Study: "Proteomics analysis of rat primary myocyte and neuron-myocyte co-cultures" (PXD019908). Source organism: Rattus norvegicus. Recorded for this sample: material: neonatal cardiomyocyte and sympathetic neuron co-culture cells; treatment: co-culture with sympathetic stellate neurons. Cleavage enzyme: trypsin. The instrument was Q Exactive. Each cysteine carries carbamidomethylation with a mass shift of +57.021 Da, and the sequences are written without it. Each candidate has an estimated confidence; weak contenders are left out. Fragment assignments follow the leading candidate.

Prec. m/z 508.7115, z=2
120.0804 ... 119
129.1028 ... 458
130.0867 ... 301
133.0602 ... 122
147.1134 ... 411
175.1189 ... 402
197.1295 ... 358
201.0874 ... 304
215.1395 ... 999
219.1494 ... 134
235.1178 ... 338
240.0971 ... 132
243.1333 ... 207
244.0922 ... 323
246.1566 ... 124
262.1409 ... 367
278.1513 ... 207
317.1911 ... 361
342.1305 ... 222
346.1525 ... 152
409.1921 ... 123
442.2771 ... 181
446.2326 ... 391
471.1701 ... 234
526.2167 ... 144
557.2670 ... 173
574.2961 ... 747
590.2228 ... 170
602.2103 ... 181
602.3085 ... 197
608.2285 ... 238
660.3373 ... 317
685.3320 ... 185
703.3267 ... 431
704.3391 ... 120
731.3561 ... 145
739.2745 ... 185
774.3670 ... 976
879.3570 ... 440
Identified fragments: y_1 = 147.1134, y_2 = 278.1513, y_3 = 409.1921, y_7 = 879.3570, b_2 = 235.1178, b_4++ = 240.0971, b_5 = 608.2285, b_6 = 739.2745, y_1-H2O = 129.1028, y_1-NH3 = 130.0867, b_3-H2O = 346.1525, b_5-H2O = 590.2228, int(PED) = 342.1305, int(PEDE) = 471.1701, int(PEDEM) = 602.2103
Matches:
1) HPEDEMMK: 0.99
Formula: C41H65N11O15S2
Calculated monoisotopic mass: 1015.4103 Da
Intensity explained: 33%
Bonds covered: 6 of 7
Organism: Rattus norvegicus
Residues the ladder does not order: E3-D4